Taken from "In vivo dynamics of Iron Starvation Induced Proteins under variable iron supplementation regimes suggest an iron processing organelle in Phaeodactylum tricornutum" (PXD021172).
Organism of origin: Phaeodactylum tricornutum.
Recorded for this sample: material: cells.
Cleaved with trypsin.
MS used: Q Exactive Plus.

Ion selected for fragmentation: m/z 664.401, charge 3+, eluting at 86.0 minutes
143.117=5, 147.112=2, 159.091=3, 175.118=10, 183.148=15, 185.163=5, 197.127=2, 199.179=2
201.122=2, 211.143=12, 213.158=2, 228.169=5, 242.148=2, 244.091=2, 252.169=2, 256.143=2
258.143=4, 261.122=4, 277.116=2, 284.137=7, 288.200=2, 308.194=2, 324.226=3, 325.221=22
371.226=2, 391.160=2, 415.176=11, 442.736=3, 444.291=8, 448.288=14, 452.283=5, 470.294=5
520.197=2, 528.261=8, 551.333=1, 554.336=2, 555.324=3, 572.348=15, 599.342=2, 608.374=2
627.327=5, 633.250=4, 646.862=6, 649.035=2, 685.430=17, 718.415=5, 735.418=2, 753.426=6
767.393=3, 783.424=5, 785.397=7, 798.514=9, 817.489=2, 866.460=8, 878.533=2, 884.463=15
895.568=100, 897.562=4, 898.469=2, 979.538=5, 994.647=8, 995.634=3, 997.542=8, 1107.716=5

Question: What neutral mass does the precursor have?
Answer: It comes to 1990.181 Da, via (m/z − 1.00728) × 3.

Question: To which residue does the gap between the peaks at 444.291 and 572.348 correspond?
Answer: The match is glutamine (Q): gap 128.057, residue mass 128.059.

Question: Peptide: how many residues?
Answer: The peptide has 17 residues.

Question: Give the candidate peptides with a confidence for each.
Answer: EKIVPWMIVPLIQGVLR (high)

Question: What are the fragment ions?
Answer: 175.12 -> y1, 288.20 -> y2, 444.29 -> y4, 572.35 -> y5, 685.43 -> y6, 798.51 -> y7, 895.57 -> y8, 448.29 -> y8^2, 1107.72 -> y10, 258.14 -> b2, 371.23 -> b3, 470.29 -> b4, 753.43 -> b6, 884.46 -> b7, 442.74 -> b7^2, 997.54 -> b8, 555.32 -> y5-17, 878.53 -> y8-17, 452.28 -> b4-18, 735.42 -> b6-18, 866.46 -> b7-18, 979.54 -> b8-18, 183.15 -> int. PL-28, 185.16 -> int. IV-28, 197.13 -> int. VP, 211.14 -> int. PL, 213.16 -> int. IV, 242.15 -> int. IQ, 256.14 -> int. PW-28, 284.14 -> int. PW, 324.23 -> int. PLI, 415.18 -> int. PWM, 528.26 -> int. PWMI, 608.37 -> int. PLIQGV, 627.33 -> int. PWMIV, 159.09 -> Imm-W